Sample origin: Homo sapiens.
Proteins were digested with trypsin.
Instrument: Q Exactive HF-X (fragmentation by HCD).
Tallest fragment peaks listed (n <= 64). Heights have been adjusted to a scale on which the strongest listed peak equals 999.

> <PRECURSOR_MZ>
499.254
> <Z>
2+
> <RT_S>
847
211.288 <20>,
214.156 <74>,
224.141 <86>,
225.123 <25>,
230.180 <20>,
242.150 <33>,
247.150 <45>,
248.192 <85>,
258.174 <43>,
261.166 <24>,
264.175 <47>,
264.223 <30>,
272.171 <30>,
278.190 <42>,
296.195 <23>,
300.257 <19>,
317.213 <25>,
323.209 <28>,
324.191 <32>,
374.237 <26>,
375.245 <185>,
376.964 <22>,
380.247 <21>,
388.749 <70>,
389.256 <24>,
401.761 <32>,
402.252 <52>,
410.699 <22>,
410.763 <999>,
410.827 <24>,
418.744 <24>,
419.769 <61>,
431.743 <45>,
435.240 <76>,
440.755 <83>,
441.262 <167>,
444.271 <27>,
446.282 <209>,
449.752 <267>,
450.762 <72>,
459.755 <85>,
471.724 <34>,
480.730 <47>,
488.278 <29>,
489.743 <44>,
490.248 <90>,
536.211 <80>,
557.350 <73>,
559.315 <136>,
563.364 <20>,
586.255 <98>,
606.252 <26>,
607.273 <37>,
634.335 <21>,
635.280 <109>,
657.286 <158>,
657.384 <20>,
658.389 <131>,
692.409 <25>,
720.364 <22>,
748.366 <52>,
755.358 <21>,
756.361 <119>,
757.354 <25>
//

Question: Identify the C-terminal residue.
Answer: That is lysine (K).

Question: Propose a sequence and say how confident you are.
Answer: QLVAGNS(+79.97)PK(+4.03), 0.99

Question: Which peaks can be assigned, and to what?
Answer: 248.19 (y2), 586.26 (y5), 657.29 (y6), 756.36 (y7), 242.15 (b2), 230.18 (y2-18), 317.21 (y3-98), 488.28 (y5-98), 559.32 (y6-98), 658.39 (y7-98), 224.14 (b2-18), 225.12 (b2-17), 323.21 (b3-18), 324.19 (b3-17), 214.16 (a2), 490.25 (precursor-18(2+))

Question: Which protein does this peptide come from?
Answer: Ribosomal RNA processing protein 36 homolog (RRP36, Q96EU6), residues 67 to 75.

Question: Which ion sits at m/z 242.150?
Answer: It is b2 at m/z 242.150: the first 2 residues (QL), charge 1+.

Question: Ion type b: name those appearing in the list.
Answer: b2.